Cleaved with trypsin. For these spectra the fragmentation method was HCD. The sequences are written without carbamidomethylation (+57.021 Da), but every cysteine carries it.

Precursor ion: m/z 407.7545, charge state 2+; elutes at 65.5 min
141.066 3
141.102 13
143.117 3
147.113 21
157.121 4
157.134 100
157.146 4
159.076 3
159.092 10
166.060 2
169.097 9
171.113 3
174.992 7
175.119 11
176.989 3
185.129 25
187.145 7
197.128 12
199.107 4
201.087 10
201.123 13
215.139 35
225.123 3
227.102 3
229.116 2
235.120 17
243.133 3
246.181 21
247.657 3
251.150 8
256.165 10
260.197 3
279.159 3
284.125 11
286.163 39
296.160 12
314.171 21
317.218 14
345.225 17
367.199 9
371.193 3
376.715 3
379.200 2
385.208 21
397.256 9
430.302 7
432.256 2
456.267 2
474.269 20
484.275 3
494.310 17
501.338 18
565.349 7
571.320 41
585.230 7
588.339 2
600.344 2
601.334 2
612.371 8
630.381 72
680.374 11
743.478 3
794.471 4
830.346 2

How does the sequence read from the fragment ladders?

Precursor m/z 407.7545, charge 2+, neutral mass 813.494 Da.

y ladder, starting at 19.018 for water plus a proton, read from the C-terminus:
y1 147.113: +128.095 = K
y2 246.181: +99.068 = V
y3 317.218: +71.037 = A
y4 430.302: +113.084 = L/I
y5 501.338: +71.036 = A
y6 630.381: +129.043 = E
Taking the last y ion from MH+ leaves 184.12 = maybe A + L/I; order not shown

b ladder (N-terminus first), start = proton (1.007):
b2 185.129: +184.122 = maybe A + L/I; order not shown
b3 314.171: +129.042 = E
b4 385.208: +71.037 = A

The steps fix [184.122 Da]EALAVK, where a mass stands for residues that they leave open. L = Leu or Ile.

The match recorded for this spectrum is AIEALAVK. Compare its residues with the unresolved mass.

The gap of 184.122 is AI, calculated 184.121.
Peptide mass: 813.496 Da (calculated).

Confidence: 99%
What each peak is: 143.117 internal-AV-CO | 147.113 y1 | 157.134 a2 | 171.113 internal-AV | 185.129 b2 | 201.087 internal-EA | 215.139 internal-IE-CO | 225.123 internal-IE-H2O | 243.133 internal-IE | 246.181 y2 | 256.165 internal-ALA | 296.160 b3-H2O | 314.171 b3 | 317.218 y3 | 367.199 b4-H2O | 385.208 b4 | 430.302 y4 | 501.338 y5 | 612.371 y6-H2O | 630.381 y6